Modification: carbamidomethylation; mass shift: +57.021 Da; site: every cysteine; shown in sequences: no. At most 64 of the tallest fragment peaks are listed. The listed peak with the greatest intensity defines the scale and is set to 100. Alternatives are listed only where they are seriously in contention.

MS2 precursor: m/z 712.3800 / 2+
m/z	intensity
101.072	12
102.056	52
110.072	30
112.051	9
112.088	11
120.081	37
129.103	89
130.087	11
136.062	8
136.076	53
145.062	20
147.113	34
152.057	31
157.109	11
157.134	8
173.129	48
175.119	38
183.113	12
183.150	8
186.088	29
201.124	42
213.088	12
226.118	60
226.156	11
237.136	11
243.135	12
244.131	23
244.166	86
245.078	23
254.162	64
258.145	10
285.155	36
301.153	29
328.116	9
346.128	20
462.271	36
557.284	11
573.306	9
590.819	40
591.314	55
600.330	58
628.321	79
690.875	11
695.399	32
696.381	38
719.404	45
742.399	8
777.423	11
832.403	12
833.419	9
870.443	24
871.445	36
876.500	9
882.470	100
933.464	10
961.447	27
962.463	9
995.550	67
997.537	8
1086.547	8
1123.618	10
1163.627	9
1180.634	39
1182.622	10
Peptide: (carb)-TVGQLYKESLSR (confident)
PTMs: carbamylation on the N-terminus | Mass error: -0.9 ppm | Explained intensity: 42% | Cleavages seen: 9 of 11 | From protein: Myosin-14 (MYH14, Q7Z406) | Protein positions: 669-680 | Taxon: Homo sapiens | Neutral mass: 1422.745 Da | Order taken from the database: S9-S11
Assignments: [(175.119, "y1"), (462.271, "y4"), (591.314, "y5"), (719.404, "y6"), (882.470, "y7"), (995.550, "y8"), (1123.618, "y9"), (1180.634, "y10"), (590.819, "y10^2"), (145.062, "b1"), (244.131, "b2"), (301.153, "b3"), (157.109, "y1-H2O"), (573.306, "y5-H2O"), (1163.627, "y10-NH3"), (226.118, "b2-H2O"), (285.155, "int. VGQ"), (101.072, "Q immonium"), (102.056, "E immonium"), (112.088, "R-NH3 immonium"), (136.076, "Y immonium")]

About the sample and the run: The biological source of the sample is Homo sapiens. Recorded for this sample: material: lung tissue; clinical group: adjacent non-tumor lung; method: label-free LC-MS/MS, Q Exactive, basic reversed-phase fractionation; fraction: bRPLC fraction 05. Protease used: trypsin. Peptide fragmentation: HCD.